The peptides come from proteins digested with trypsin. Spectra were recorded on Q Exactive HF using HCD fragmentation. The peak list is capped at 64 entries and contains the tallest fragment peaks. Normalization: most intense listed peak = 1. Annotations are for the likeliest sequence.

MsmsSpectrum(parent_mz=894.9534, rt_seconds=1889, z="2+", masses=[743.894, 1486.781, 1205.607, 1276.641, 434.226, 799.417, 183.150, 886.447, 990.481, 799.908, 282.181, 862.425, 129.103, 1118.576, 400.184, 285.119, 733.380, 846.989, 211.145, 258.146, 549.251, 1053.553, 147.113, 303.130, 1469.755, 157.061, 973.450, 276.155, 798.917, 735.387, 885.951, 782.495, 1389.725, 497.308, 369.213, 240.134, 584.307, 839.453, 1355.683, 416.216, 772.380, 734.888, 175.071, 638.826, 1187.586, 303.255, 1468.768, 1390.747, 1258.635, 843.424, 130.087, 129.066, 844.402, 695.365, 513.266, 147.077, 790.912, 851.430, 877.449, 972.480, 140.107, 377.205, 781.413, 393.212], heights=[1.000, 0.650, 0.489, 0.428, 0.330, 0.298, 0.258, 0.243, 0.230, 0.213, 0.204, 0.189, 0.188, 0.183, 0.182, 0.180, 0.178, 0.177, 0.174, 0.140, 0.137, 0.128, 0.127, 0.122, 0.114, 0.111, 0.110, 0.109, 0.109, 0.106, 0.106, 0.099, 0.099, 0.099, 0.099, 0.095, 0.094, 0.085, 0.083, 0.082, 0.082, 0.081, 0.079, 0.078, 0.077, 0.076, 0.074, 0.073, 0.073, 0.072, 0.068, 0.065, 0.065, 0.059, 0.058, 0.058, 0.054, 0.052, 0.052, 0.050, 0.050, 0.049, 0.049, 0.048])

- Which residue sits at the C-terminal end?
  Lysine [K].

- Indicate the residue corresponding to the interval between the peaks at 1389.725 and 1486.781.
  Measured gap 97.056 versus residue mass 97.053: a match to proline (P).

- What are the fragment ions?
  129.103 -> y1-H2O, 130.087 -> y1-NH3, 147.077 -> a2, 147.113 -> y1, 157.061 -> b2-H2O, 175.071 -> b2, 183.150 -> PL-CO internal, 211.145 -> PL internal, 258.146 -> y2-H2O, 276.155 -> y2, 282.181 -> PLA internal, 285.119 -> b3-H2O, 303.130 -> b3, 369.213 -> PLAS internal, 377.205 -> y3, 400.184 -> b4, 416.216 -> y4-H2O, 434.226 -> y4, 497.308 -> PLASK internal, 513.266 -> b5, 549.251 -> y5, 584.307 -> b6, 638.826 -> y11 2+, 695.365 -> y12 2+, 733.380 -> y6, 734.888 -> y13-H2O 2+, 735.387 -> y13-NH3 2+, 743.894 -> y13 2+, 781.413 -> b8-H2O, 798.917 -> y14-H2O 2+, 844.402 -> y7-H2O, 851.430 -> y15 2+, 862.425 -> y7, 885.951 -> prec-H2O 2+, 886.447 -> prec-NH3 2+, 972.480 -> y8-H2O, 973.450 -> y8-NH3, 990.481 -> y8, 1118.576 -> y9, 1187.586 -> y10-H2O, 1205.607 -> y10, 1258.635 -> y11-H2O, 1276.641 -> y11, 1355.683 -> b12, 1389.725 -> y12, 1468.768 -> y13-H2O, 1469.755 -> y13-NH3, 1486.781 -> y13

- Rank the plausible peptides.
  SSQPLASKQEK[Propionyl]DGTEK (prob. 90%)

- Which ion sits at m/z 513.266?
  The annotation at m/z 513.266 is b5, which stands for the first 5 residues (SSQPL), charge 1+.

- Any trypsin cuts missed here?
  Uncut after K8; total 1.